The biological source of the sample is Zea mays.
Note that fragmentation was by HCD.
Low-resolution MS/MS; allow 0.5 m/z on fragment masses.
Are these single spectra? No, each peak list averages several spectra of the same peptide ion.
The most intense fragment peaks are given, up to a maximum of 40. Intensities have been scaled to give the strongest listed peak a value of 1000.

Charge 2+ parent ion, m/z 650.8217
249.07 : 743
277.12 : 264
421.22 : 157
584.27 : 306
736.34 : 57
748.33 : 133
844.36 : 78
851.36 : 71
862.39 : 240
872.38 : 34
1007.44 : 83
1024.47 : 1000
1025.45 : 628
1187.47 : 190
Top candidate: LYYNYYFVR
Probability correct: 0.99
Formula: C66H85N13O15
Theoretical neutral mass: 1299.6288 Da
Share of listed intensity explained: 93%
Cleavages seen: 4 of 8
Marked peaks:
249.07 : 743 [a2+]
277.12 : 264 [b2+]
421.22 : 157 [y3+]
584.27 : 306 [y4+]
736.34 : 57 [unknown]
748.33 : 133 [unknown]
844.36 : 78 [y6-NH3+]
851.36 : 71 [unknown]
862.39 : 240 [b6-H2O+]
872.38 : 34 [unknown]
1007.44 : 83 [y7-NH3+]
1024.47 : 1000 [y7+]
1025.45 : 628 [y7+ 13C]
1187.47 : 190 [y8+]